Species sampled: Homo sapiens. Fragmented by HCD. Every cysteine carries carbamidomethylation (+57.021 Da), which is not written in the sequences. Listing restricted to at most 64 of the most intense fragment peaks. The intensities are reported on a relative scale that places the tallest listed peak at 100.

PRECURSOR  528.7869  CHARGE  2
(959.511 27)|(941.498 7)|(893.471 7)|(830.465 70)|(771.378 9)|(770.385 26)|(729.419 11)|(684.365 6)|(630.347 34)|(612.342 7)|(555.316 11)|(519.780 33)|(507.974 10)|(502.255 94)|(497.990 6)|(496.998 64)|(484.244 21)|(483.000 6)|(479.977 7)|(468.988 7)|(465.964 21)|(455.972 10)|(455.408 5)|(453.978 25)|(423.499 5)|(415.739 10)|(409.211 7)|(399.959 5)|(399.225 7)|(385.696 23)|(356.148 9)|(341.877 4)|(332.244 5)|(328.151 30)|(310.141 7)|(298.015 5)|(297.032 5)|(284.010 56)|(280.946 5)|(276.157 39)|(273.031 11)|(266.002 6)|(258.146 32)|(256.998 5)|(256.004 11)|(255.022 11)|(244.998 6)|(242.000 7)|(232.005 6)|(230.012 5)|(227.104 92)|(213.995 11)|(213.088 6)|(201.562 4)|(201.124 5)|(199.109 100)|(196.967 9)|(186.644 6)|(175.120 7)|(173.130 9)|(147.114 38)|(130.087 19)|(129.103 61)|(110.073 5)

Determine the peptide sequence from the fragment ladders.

The precursor ion (m/z 528.7869, charge 2+) has a neutral mass of 1055.559 Da.

From the C-terminus, the y series, with water plus one proton (19.018) as its origin:
y1 147.114: +128.096 = K
y2 276.157: +129.043 = E
y4 502.255: +226.098 = a gap that may be E + P (this step gives no order)
y5 630.347: +128.092 = K
y6 729.419: +99.072 = V
y7 830.465: +101.046 = T
y8 959.511: +129.046 = E
From the last y ion up to MH+: 97.06 = P

In the b series, reading runs from the N-terminus and begins at a proton (1.007):
b2 227.104: +226.097 = a gap that may be E + P (this step gives no order)
b3 328.151: +101.047 = T
b5 555.316: +227.165 = a gap that may be K + V (this step gives no order)

These steps get as far as PETVK<226.098>EK, leaving the gaps open.

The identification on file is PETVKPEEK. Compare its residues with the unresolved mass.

PE accounts for the 226.098 gap (calc. 226.095).
The peptide's calculated mass is 1055.550 Da.

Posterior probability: 99%
Marked peaks: y1-H2O at 129.103, y1-NH3 at 130.087, y1 at 147.114, internal-TV-CO at 173.130, a2 at 199.109, internal-TV at 201.124, b2 at 227.104, y2-H2O at 258.146, y2 at 276.157, b3-H2O at 310.141, b3 at 328.151, internal-PEE at 356.148, b4-H2O at 409.211, y7++ at 415.739, y4-H2O at 484.244, y4 at 502.255, precursor-H2O++ at 519.780, b5 at 555.316, y5-H2O at 612.342, y5 at 630.347, y6 at 729.419, y7 at 830.465, y8-H2O at 941.498, y8 at 959.511